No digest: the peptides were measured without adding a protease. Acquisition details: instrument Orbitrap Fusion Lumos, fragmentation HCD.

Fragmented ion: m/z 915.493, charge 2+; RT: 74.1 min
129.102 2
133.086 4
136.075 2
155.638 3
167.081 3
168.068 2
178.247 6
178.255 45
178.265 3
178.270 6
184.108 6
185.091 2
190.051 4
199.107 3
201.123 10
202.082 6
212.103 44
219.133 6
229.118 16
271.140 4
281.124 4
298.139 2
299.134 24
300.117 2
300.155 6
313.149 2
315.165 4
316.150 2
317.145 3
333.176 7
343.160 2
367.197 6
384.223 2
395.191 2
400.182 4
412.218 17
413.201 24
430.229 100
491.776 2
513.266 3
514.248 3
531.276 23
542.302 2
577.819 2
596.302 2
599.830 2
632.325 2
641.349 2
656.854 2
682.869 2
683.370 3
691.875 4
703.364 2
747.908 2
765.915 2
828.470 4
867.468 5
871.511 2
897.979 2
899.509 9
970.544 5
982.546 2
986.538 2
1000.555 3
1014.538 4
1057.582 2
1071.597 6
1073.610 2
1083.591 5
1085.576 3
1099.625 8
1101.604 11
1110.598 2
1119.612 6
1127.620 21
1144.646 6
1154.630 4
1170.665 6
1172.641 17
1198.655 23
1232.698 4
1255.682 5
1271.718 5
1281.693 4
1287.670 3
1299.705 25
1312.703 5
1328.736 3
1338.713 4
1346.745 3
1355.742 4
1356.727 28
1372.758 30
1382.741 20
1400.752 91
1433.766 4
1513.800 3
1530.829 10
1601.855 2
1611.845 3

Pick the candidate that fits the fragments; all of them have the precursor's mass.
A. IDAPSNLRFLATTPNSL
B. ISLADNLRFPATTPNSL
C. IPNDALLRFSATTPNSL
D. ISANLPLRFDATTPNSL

It is A, IDAPSNLRFLATTPNSL.

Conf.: 99%
Matched peaks: [(167.081, "internal PS-H2O"), (184.108, "internal PN-CO"), (185.091, "internal PS"), (199.107, "internal TP"), (201.123, "a2"), (202.082, "internal SN"), (212.103, "internal PN"), (219.133, "y2"), (229.118, "b2"), (281.124, "internal PSN-H2O"), (299.134, "internal PSN"), (300.155, "b3"), (313.149, "internal TPN"), (315.165, "y3-H2O"), (316.150, "y3-NH3"), (333.176, "y3"), (400.182, "internal TPNS"), (412.218, "y4-H2O"), (413.201, "y4-NH3"), (430.229, "y4"), (513.266, "y5-H2O"), (514.248, "y5-NH3"), (531.276, "y5"), (599.830, "b11++"), (632.325, "y6"), (641.349, "b12-H2O++"), (691.875, "b13-H2O++"), (703.364, "y7"), (765.915, "y14++"), (867.468, "b8"), (986.538, "a9"), (1014.538, "b9"), (1099.625, "a10"), (1101.604, "y10-H2O"), (1110.598, "b10-NH3"), (1119.612, "y10"), (1127.620, "b10"), (1170.665, "a11"), (1198.655, "b11"), (1232.698, "y11"), (1281.693, "b12-H2O"), (1299.705, "b12"), (1328.736, "y12-H2O"), (1346.745, "y12"), (1372.758, "a13"), (1382.741, "b13-H2O"), (1400.752, "b13"), (1433.766, "y13"), (1513.800, "y14-NH3"), (1530.829, "y14"), (1601.855, "y15"), (1611.845, "b15")]